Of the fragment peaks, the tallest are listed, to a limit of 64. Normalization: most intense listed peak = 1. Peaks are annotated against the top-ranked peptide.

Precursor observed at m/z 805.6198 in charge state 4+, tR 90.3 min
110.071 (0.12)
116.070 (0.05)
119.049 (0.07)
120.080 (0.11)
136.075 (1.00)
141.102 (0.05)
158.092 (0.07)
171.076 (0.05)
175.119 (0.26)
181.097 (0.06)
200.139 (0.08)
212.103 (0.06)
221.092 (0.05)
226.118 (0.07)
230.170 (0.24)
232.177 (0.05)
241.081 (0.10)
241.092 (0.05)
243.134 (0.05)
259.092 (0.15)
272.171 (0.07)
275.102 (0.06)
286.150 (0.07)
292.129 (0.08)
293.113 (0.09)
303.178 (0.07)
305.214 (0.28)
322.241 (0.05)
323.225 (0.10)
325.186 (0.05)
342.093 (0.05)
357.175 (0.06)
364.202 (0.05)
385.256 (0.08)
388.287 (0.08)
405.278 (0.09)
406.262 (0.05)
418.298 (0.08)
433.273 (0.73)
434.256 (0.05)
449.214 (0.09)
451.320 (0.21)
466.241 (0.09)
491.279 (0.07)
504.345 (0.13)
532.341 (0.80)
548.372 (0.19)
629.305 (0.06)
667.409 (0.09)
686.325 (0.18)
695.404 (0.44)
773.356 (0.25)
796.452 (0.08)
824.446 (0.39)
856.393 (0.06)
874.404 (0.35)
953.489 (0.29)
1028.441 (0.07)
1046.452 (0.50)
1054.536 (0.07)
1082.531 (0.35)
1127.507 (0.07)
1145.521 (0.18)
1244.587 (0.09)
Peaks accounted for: Y immonium = 136.075, y1-17 = 158.092, y1 = 175.119, internal YG = 221.092, internal EE-18 = 241.081, internal LE = 243.134, internal EE = 259.092, internal YE-18 = 275.102, y2-17 = 286.150, internal YQ = 292.129, internal YE = 293.113, y2 = 303.178, tag ion = 305.214, internal NLE = 357.175, a1 = 405.278, b1 = 433.273, y3-17 = 449.214, y3 = 466.241, a2 = 504.345, b2 = 532.341, y4 = 629.305, a3 = 667.409, y5 = 686.325, b3 = 695.404, y6 = 773.356, a4 = 796.452, b4 = 824.446, y7-18 = 856.393, y7 = 874.404, b5 = 953.489, y9-18 = 1028.441, y9 = 1046.452, a6 = 1054.536, b6 = 1082.531, y10-18 = 1127.507, y10 = 1145.521, y11 = 1244.587
Putative peptide: (tmtpro)-QVYEEEYGSNLEDDVVGDTSGYYQR
ID confidence: 99%
Other contenders: none found
Modifications: a TMTpro tag on the N-terminus
Error: +0.4 ppm
Measured neutral mass: 3218.450 Da
Stretches of unproven order: Y7-D14, G17-D18

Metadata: The biological source of the sample is Mus musculus. Recorded for this sample: material: chondrocytes; extract: total protein (unenriched); fraction: 05. Digest: trypsin. The peptides were measured on Orbitrap Fusion Lumos.